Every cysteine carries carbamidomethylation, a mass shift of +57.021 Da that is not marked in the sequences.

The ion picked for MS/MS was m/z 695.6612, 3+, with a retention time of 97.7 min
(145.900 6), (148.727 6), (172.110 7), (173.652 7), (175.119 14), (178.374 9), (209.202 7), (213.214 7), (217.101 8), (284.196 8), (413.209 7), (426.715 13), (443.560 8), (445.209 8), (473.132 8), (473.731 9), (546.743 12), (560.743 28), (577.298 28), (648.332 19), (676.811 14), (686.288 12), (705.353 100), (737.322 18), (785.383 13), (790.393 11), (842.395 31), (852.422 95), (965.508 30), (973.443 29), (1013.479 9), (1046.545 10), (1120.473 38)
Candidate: TWHGGFVGMM(+15.99)IFGASEVSR (prob. 95%) / TWHGGFVGM(+15.99)MIFGASEVSR (prob. 5%)
Localization is not certain.
PTMs: oxidation on M10; Formula: C93H137N25O26S2; Calculated monoisotopic mass: 2083.9608 Da; Cleavages seen: 9 of 18; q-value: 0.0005; Measured neutral mass: 2083.962 Da; Order not fixed by the main ion series: T1-V7, S15-S18
Marked peaks (top candidate):
y3-H2O 2+: 172.110
y1: 175.119
y8 2+: 426.715
b10 2+: 560.743
y5: 577.298
y6: 648.332
y7: 705.353
b7: 785.383
b8: 842.395
y8: 852.422
y9: 965.508
b9: 973.443
b10: 1120.473

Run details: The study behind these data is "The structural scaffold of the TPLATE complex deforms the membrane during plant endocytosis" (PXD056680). The material is from Arabidopsis thaliana. Enzyme: trypsin.